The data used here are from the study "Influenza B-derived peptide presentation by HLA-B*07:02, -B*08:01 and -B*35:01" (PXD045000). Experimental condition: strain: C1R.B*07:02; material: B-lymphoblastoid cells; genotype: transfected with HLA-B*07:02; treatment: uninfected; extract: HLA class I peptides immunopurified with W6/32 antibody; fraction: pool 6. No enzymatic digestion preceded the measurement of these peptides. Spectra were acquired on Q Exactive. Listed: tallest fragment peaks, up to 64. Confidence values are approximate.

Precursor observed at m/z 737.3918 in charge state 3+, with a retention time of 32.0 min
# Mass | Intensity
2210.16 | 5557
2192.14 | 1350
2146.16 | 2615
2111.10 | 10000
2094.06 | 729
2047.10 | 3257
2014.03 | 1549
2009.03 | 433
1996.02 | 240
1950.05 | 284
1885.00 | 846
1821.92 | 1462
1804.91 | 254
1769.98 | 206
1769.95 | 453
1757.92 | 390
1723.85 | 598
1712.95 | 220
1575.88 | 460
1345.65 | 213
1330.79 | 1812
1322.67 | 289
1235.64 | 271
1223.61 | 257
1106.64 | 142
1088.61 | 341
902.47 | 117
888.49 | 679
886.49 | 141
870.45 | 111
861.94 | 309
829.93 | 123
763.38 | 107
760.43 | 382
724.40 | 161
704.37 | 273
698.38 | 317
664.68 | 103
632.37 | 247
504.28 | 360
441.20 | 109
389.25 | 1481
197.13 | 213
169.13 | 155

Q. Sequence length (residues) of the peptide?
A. Residue count: 19.

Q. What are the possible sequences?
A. {"VPEDGHKVIM(ox)SLQQKDLRT": "99%"}

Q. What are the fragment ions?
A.
169.13  a2
197.13  b2
389.25  y3
441.20  b4
504.28  y4
632.37  y5
704.37  y18 3+
724.40  y12 2+
760.43  y6
763.38  b7
888.49  y7
902.47  b16-H2O 2+
1088.61  y9
1235.64  y10
1322.67  b12
1575.88  y13
1712.95  y14
1757.92  b16-CH4SO
1769.98  y15
1804.91  b16-NH3
1821.92  b16
1885.00  y16
1950.05  y17-CH4SO
1996.02  y17-H2O
2014.03  y17
2047.10  y18-CH4SO
2094.06  y18-NH3
2111.10  y18
2210.16  prec